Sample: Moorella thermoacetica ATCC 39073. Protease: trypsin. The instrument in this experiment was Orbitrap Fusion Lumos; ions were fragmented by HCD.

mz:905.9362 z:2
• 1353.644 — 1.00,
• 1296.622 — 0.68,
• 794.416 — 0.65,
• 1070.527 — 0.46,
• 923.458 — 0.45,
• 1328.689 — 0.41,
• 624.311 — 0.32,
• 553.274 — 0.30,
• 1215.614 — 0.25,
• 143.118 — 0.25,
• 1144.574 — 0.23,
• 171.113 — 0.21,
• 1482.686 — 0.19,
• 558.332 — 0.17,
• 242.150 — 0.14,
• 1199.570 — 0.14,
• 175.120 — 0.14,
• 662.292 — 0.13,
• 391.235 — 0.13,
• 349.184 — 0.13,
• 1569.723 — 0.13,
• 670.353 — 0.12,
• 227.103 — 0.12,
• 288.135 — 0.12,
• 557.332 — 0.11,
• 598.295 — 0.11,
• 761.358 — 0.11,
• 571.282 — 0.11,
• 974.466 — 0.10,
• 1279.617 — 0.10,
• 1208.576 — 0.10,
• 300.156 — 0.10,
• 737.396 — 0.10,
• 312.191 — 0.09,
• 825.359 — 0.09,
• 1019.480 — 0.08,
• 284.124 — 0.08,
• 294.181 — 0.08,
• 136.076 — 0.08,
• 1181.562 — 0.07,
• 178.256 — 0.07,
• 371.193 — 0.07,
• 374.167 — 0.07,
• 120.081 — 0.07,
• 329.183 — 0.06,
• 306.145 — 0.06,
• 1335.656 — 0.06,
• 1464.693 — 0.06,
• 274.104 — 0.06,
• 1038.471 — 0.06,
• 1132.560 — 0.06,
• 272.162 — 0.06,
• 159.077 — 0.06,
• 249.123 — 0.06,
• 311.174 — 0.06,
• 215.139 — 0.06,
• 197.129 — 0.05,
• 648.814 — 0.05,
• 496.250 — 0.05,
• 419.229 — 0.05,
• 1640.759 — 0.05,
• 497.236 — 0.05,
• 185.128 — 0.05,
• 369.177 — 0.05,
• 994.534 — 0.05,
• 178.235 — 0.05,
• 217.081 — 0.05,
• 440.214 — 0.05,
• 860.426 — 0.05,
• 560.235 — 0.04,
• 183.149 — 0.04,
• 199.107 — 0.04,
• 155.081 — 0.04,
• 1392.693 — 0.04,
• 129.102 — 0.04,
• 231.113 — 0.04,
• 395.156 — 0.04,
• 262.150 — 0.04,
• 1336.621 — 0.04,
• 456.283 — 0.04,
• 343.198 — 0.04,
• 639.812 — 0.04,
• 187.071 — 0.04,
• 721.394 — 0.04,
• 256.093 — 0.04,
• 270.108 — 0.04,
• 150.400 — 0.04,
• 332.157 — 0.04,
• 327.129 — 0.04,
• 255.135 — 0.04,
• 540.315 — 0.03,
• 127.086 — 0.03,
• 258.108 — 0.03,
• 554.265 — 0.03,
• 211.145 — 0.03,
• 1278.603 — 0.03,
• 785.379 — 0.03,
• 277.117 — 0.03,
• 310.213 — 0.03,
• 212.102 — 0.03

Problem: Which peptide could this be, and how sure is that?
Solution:
1. GLASEGPEFEGLAGFSSR (confidence 99%)

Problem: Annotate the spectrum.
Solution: immonium F at 120.081, int. GP-CO at 127.086, a(2) at 143.118, int. GP at 155.081, int. AS at 159.077, b(2) at 171.113, y(1) at 175.120, int. LA at 185.128, int. EG at 187.071, int. PE-CO at 199.107, int. SE at 217.081, int. PE at 227.103, b(3) at 242.150, int. EF-CO at 249.123, int. SEG-H2O at 256.093, y(2) at 262.150, int. LAS at 272.162, int. SEG at 274.104, int. EF at 277.117, int. EGP at 284.124, int. EGL at 300.156, b(4)-H2O at 311.174, b(4) at 329.183, y(3)-NH3 at 332.157, y(3) at 349.184, int. EGLA at 371.193, b(5)-H2O at 440.214, y(4) at 496.250, b(6)-H2O at 497.236, y(5) at 553.274, int. PEFEG at 560.235, y(6) at 624.311, y(12)-H2O(2+) at 639.812, y(12)(2+) at 648.814, y(7) at 737.396, y(8) at 794.416, y(9) at 923.458, y(10) at 1070.527, y(11)-H2O at 1181.562, y(11) at 1199.570, y(12)-H2O at 1278.603, y(12) at 1296.622, y(13)-NH3 at 1336.621, y(13) at 1353.644, y(14) at 1482.686, y(15) at 1569.723, y(16) at 1640.759

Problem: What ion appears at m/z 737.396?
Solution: m/z 737.396 is labelled y(7), which refers to the last 7 residues (LAGFSSR), charge 1+.

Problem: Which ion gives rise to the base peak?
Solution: m/z 1353.644: y(13), the last 13 residues (GPEFEGLAGFSSR), charge 1+.

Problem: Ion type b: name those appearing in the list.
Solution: b2, b3 and b4.

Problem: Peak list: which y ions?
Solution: y1, y2, y3, y4, y5, y6, y7, y8, y9, y10, y11, y12, y13, y14, y15 and y16.